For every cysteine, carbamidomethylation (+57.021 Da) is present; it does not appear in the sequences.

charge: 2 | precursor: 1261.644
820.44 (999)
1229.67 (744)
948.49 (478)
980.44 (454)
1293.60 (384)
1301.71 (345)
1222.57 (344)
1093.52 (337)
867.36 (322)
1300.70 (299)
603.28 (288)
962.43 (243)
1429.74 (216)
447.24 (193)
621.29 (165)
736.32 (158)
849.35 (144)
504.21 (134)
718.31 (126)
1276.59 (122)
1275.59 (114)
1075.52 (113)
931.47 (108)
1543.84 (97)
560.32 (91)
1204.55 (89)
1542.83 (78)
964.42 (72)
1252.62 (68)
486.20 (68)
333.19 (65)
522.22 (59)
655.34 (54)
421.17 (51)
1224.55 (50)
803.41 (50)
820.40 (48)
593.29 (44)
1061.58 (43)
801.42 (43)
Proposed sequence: EYQTVDMLLEAPAIQPYLNWK [99%]
PTMs: none
Matched intensity: 96%
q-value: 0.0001
Observed mass: 2521.273 Da
Interpreted peaks: 333.19 y2 +WK, 447.24 y3 +N, 560.32 y4 +L, 820.44 y6 +PY, 948.49 y7 +Q, 1061.58 y8 +I, 1229.67 y10 +PA, 1300.70 y11 +A, 1429.74 y12 +E, 1542.83 y13 +L, 421.17 b3 +EYQ, 522.22 b4 +T, 621.29 b5 +V, 736.32 b6 +D, 867.36 b7 +M, 980.44 b8 +L, 1093.52 b9 +L, 1222.57 b10 +E, 1293.60 b11 +A, 803.41 y6-NH3, 931.47 y7-NH3, 504.21 b4-H2O, 603.28 b5-H2O, 718.31 b6-H2O, 849.35 b7-H2O, 962.43 b8-H2O, 1075.52 b9-H2O, 1204.55 b10-H2O, 1275.59 b11-H2O, 1276.59 b11-NH3, 593.29 a5, 1252.62 precursor-H2O(2+), 1301.71 y11 isotope, 1543.84 y13 isotope

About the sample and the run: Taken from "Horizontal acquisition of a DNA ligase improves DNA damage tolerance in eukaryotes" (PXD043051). Taxon: Adineta vaga. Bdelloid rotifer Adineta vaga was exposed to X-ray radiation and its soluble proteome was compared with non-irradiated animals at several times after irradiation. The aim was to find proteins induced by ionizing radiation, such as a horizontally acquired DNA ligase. Sample details: material: whole animal soluble protein extract. Proteins were subjected to digestion with trypsin. The instrument used was timsTOF Pro.